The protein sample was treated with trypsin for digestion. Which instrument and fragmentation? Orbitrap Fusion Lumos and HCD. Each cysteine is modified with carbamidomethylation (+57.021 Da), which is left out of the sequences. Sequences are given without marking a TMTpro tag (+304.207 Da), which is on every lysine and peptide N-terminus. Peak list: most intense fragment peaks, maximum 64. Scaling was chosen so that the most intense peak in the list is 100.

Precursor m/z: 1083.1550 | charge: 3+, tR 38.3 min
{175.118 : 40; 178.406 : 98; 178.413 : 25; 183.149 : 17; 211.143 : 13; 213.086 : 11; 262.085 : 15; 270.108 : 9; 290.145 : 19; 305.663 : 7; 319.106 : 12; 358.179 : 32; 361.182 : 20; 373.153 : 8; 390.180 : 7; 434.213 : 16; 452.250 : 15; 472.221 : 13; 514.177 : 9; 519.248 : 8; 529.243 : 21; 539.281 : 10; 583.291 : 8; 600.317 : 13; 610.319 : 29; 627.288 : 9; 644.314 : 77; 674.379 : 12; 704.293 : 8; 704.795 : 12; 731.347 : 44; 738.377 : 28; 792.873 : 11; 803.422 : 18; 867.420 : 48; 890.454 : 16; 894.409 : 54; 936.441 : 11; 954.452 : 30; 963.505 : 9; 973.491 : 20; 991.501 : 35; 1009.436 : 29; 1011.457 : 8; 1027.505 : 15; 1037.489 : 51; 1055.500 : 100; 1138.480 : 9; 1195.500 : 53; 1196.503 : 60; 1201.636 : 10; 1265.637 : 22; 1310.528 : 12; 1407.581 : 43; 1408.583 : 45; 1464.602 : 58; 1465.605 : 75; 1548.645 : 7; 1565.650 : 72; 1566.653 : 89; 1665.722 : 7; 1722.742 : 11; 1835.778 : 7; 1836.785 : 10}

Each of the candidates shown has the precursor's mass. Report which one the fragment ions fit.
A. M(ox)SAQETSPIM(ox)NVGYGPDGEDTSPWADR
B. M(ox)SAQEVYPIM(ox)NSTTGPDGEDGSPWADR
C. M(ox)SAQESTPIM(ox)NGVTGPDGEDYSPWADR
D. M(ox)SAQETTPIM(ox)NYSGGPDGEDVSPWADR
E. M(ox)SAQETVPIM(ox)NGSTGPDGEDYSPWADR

C, which is M(ox)SAQESTPIM(ox)NGVTGPDGEDYSPWADR. Tally of matched b and y ions: 14 for A, 10 for B, 23 for C, 10 for D and 19 for E.

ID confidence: very high
Annotated peaks:
- y(1)+, 175.118
- int(PI-CO), 183.149
- int(PI), 211.143
- int(PD), 213.086
- int(M(ox)N), 262.085
- int(GPD), 270.108
- y(2)+, 290.145
- int(M(ox)NG), 319.106
- int(PIM(ox)), 358.179
- y(3)+, 361.182
- int(WAD), 373.153
- b(1)+, 452.250
- int(PIM(ox)N), 472.221
- int(PDGED), 514.177
- int(PIM(ox)NG), 529.243
- b(2)+, 539.281
- b(3)+, 610.319
- y(5)-NH3+, 627.288
- y(5)+, 644.314
- b(4)-CH4SO+, 674.379
- y(12)++, 704.293
- y(12)++ isotope, 704.795
- y(6)+, 731.347
- b(4)+, 738.377
- b(5)-CH4SO+, 803.422
- b(5)+, 867.420
- b(6)-CH4SO+, 890.454
- y(7)+, 894.409
- b(6)-H2O+, 936.441
- b(6)+, 954.452
- b(7)-CH4SO+, 991.501
- y(8)+, 1009.436
- a(7)+, 1027.505
- b(7)-H2O+, 1037.489
- b(7)+, 1055.500
- y(9)+, 1138.480
- y(10)+, 1195.500
- y(10)+ isotope, 1196.503
- b(9)-CH4SO+, 1201.636
- b(9)+, 1265.637
- y(11)+, 1310.528
- y(12)+, 1407.581
- y(12)+ isotope, 1408.583
- y(13)+, 1464.602
- y(13)+ isotope, 1465.605
- y(14)+, 1565.650
- y(14)+ isotope, 1566.653
- y(17)+, 1835.778
- y(17)+ isotope, 1836.785